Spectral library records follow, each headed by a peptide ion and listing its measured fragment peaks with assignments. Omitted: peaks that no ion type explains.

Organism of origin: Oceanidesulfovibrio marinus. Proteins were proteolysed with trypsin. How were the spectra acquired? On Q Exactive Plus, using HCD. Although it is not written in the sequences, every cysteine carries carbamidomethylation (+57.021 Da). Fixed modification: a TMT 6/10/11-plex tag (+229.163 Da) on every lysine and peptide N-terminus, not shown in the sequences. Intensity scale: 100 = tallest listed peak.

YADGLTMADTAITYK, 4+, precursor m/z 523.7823
104.053 40.8 (imm M)
136.076 46.9 (imm Y)
199.071 6.4 (DT-H2O internal)
205.100 8.6 (TM-CO internal)
215.139 8.2 (LT internal)
217.082 6.0 (DT internal)
230.170 25.4 (intact tag)
233.095 8.2 (TM internal)
270.108 18.3 (ADT-H2O internal)
270.173 9.5 (y2^2)
288.118 9.6 (ADT internal)
318.111 6.8 (MAD internal)
320.696 5.5 (y3^2)
376.275 100.0 (y1)
393.233 6.1 (b1)
539.338 66.2 (y2)
579.296 20.9 (b3)
636.318 54.0 (b4)
640.386 63.8 (y3)
721.408 11.4 (a5)
749.402 29.6 (b5)
753.471 11.8 (y4)
832.441 15.7 (b6-H2O)
850.449 18.5 (b6)
Estimated probability: 0.99

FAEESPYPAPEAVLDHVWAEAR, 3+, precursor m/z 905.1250
110.071 14.4 (imm H)
175.119 14.3 (y1)
230.170 96.6 (intact tag)
246.156 44.0 (y2)
298.139 44.1 (APE internal)
395.191 12.3 (PAPE internal)
397.205 20.3 (PEAV internal)
446.233 13.1 (y4)
632.315 34.9 (y5)
633.833 12.2 (y11^2)
706.361 35.1 (b4)
731.384 17.3 (y6)
746.880 75.4 (y13^2)
775.381 35.0 (b5-H2O)
793.392 80.4 (b5)
830.927 26.1 (y15^2)
868.443 39.5 (y7)
983.469 34.5 (y8)
1025.513 22.4 (a7)
1053.509 100.0 (b7)
1096.552 33.2 (y9)
1195.619 14.2 (y10)
1221.597 37.3 (b9)
1492.755 35.9 (y13)
Estimated probability: 0.99

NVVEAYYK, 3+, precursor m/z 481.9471
102.055 16.2 (imm E)
136.076 100.0 (imm Y)
201.123 6.6 (VE-CO internal)
229.118 5.4 (VE internal)
230.170 36.6 (intact tag)
344.213 10.6 (b1)
376.275 99.3 (y1)
415.287 5.4 (a2)
443.281 32.4 (b2)
539.339 62.0 (y2)
542.349 18.1 (b3)
671.392 41.3 (b4)
702.403 13.5 (y3)
742.429 29.8 (b5)
773.438 3.8 (y4)
905.490 4.0 (b6)
Estimated probability: 0.99

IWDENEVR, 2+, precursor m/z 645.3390
102.055 10.6 (imm E)
112.087 9.0 (imm R-NH3)
158.092 16.1 (y1-NH3)
175.119 100.0 (y1)
230.170 68.0 (intact tag)
257.160 7.8 (y2-NH3)
274.187 71.0 (y2)
315.258 15.9 (a1)
343.253 26.5 (b1)
517.272 13.5 (y4)
761.340 6.2 (y6)
773.401 9.5 (b4)
887.444 11.0 (b5)
947.420 19.6 (y7)
988.493 7.1 (a6)
1016.487 35.1 (b6)
Estimated probability: 0.99

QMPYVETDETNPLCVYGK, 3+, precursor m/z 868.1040
102.055 5.7 (imm E)
133.043 5.6 (imm C(cam))
183.149 20.7 (PL-CO internal)
211.144 12.7 (PL internal)
212.103 3.1 (NP internal)
216.098 3.4 (TN internal)
217.082 9.8 (TD internal)
229.118 4.1 (VE internal)
230.170 12.5 (intact tag)
232.111 9.1 (CV-CO internal)
245.077 9.9 (DE internal)
260.106 6.7 (CV internal)
325.187 3.7 (NPL internal)
328.113 12.7 (ETD-H2O internal)
346.124 13.5 (ETD internal)
358.228 13.5 (b1)
371.174 20.5 (PLC internal)
376.275 16.7 (y1)
428.233 3.3 (y5^2)
433.297 69.2 (y2)
470.243 5.5 (PLCV internal)
489.271 30.0 (b2)
533.302 16.2 (y7^2)
596.360 100.0 (y3)
695.428 38.9 (y4)
721.392 3.1 (a4)
749.385 27.0 (b4)
820.457 4.8 (a5)
848.453 34.7 (b5)
855.459 45.4 (y5)
968.543 7.0 (y6)
977.496 27.4 (b6)
1065.596 33.4 (y7)
1078.544 10.0 (b7)
1179.639 4.5 (y8)
1193.571 10.1 (b8)
1322.611 6.1 (b9)
1405.654 3.0 (b10-H2O)
1423.662 5.3 (b10)
1520.687 4.0 (b11-NH3)
1537.704 15.1 (b11)
Estimated probability: 0.99